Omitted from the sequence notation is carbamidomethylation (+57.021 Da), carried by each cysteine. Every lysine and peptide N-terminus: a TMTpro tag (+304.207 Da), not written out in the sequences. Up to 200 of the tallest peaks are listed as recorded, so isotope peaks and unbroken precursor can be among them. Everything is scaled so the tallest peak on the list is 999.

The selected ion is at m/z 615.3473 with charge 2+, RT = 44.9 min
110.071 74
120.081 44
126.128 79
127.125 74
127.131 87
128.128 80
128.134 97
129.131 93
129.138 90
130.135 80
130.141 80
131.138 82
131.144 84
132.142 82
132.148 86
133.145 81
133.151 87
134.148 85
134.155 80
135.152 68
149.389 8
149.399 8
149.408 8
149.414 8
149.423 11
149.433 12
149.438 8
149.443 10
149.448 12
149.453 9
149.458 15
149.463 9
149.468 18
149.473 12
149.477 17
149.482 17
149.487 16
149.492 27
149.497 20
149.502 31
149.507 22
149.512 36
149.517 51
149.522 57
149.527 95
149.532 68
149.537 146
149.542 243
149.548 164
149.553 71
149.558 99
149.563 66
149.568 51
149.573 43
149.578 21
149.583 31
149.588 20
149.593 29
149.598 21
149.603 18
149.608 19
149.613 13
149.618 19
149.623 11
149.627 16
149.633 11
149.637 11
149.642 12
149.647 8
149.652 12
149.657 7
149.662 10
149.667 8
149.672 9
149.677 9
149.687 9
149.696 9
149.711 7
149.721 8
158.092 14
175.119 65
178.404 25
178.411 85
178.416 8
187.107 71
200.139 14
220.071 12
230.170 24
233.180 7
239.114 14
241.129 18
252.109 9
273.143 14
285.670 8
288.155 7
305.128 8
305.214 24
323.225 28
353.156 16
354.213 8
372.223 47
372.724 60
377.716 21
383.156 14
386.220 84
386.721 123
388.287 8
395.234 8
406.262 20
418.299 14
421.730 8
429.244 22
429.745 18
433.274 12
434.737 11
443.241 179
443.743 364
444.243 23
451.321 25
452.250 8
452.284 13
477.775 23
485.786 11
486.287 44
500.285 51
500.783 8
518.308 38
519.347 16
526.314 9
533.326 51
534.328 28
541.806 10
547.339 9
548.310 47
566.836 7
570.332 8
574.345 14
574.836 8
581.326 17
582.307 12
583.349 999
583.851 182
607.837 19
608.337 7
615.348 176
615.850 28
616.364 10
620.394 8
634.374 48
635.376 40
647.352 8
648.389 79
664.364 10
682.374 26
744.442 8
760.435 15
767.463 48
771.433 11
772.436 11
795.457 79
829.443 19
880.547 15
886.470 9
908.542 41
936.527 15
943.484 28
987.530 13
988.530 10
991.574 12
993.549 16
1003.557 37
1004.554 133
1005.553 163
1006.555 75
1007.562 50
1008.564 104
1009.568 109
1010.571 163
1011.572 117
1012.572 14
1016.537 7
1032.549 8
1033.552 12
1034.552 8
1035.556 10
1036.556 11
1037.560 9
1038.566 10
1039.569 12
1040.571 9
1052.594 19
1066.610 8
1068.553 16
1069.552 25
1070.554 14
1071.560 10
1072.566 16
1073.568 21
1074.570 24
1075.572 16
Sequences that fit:
* TLEFLM(ox)R | 0.90
Monoisotopic mass: 1228.6810 Da
Matched intensity: 40%
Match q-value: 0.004
Order not fixed by the main ion series: none
Fragment annotation: [(175.119, "y1 +R"), (582.307, "y4 +FLM(ox)"), (406.262, "b1 +T"), (519.347, "b2 +L"), (648.389, "b3 +E"), (795.457, "b4 +F"), (908.542, "b5 +L"), (158.092, "y1-NH3"), (305.128, "y2-NH3"), (518.308, "y4-CH4SO"), (647.352, "y5-CH4SO"), (760.435, "y6-CH4SO"), (991.574, "b6-CH4SO"), (620.394, "a3"), (767.463, "a4"), (880.547, "a5"), (583.349, "precursor-CH4SO^2"), (615.348, "precursor^2"), (120.081, "F immonium"), (305.214, "cleaved tag"), (126.128, "tag reporter"), (127.125, "tag reporter"), (127.131, "tag reporter"), (128.128, "tag reporter"), (128.134, "tag reporter"), (129.131, "tag reporter"), (129.138, "tag reporter"), (130.135, "tag reporter"), (130.141, "tag reporter"), (131.138, "tag reporter"), (131.144, "tag reporter"), (132.142, "tag reporter"), (132.148, "tag reporter"), (133.145, "tag reporter"), (133.151, "tag reporter"), (134.148, "tag reporter"), (134.155, "tag reporter"), (135.152, "tag reporter"), (583.851, "precursor-CH4SO^2 M+1"), (615.850, "precursor^2 M+1")]

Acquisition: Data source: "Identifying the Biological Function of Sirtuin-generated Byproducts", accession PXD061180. The origin of the sample is Homo sapiens. Sample conditions: strain: HCT116; material: cell lysate; extract: soluble fraction after 48-58 °C heat gradient; multiplexed treatments: water control, O-acetyl-ADP-ribose, ADP-ribose, nicotinamide, NAD, AMP (1 mM each). The protein sample was treated with trypsin for digestion. The instrument was Orbitrap Fusion Lumos, and the fragmentation method was HCD.